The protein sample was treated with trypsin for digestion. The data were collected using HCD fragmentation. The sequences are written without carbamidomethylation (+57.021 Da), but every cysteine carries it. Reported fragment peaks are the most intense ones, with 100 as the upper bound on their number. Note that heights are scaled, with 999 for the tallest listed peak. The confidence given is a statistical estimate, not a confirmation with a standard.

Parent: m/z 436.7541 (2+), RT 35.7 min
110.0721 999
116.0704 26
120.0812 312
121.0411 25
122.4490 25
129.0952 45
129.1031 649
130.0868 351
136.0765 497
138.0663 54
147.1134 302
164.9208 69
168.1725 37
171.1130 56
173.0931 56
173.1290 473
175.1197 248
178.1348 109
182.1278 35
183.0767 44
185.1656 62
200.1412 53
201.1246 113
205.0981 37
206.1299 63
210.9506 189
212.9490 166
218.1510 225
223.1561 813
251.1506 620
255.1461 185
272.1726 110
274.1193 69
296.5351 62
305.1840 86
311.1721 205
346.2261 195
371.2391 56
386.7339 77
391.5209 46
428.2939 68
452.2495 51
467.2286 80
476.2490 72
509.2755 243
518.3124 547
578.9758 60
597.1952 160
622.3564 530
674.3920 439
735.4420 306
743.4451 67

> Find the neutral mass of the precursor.
Evaluating 2 × (m/z − 1.00728) gives 871.494 Da.

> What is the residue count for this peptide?
Residues: 8.

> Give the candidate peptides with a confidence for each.
  HLLGFSAK 0.99

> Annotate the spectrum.
- 147.1134: y(1)
- 218.1510: y(2)
- 305.1840: y(3)
- 452.2495: y(4)
- 509.2755: y(5)
- 622.3564: y(6)
- 735.4420: y(7)
- 251.1506: b(2)
- 129.1031: y(1)-18
- 130.0868: y(1)-17
- 200.1412: y(2)-18
- 201.1246: y(2)-17
- 346.2261: b(3)-18
- 223.1561: a(2)
- 171.1130: internal LG
- 205.0981: internal GF
- 110.0721: immonium H
- 120.0812: immonium F

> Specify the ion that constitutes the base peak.
Ion: immonium H. m/z: 110.0721. Corresponds to the immonium ion of histidine.

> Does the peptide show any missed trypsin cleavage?
Zero.